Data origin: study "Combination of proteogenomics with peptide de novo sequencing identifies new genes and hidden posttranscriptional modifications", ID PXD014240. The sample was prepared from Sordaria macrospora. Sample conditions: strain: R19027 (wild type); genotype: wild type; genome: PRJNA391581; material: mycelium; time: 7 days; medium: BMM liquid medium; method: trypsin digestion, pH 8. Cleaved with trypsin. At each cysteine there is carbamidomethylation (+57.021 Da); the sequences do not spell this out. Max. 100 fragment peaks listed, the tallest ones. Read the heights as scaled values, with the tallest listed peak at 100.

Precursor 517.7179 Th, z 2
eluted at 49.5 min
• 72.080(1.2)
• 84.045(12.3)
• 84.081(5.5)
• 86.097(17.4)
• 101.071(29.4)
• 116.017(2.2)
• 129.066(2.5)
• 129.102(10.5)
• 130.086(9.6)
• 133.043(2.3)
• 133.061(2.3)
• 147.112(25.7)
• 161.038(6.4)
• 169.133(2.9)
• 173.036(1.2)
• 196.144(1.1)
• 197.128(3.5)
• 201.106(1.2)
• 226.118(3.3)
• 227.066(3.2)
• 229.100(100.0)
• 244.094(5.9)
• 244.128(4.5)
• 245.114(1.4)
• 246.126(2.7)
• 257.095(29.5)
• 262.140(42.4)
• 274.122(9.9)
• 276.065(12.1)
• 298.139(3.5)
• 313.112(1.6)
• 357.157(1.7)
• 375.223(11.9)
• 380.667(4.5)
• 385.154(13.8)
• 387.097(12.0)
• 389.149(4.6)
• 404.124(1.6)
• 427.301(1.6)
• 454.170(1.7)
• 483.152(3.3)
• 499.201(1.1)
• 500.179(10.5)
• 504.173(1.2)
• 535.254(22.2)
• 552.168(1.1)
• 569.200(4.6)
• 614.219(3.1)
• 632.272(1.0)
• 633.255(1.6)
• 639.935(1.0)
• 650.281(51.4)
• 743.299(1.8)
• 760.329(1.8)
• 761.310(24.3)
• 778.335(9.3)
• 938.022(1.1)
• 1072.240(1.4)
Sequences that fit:
- CLQ[Ammonia-loss]DCIDK, fair
Neutral mass: 1033.421 Da
Peak assignments:
  147.112 y_1+
  262.140 y_2+
  375.223 y_3+
  535.254 y_4+
  650.281 y_5+
  761.310 y_6+
  274.122 b_2+
  385.154 b_3+
  500.179 b_4+
  129.102 y_1-H2O+
  130.086 y_1-NH3+
  244.128 y_2-H2O+
  245.114 y_2-NH3+
  632.272 y_5-H2O+
  633.255 y_5-NH3+
  743.299 y_6-H2O+
  483.152 b_4-NH3+
  133.043 a_1+
  246.126 a_2+
  357.157 a_3+
  227.066 internal-Q[Ammonia-loss]D
  276.065 internal-DC
  387.097 internal-Q[Ammonia-loss]DC
  389.149 internal-DCI
  504.173 internal-DCID
  84.081 K-NH3 immonium
  86.097 L/I immonium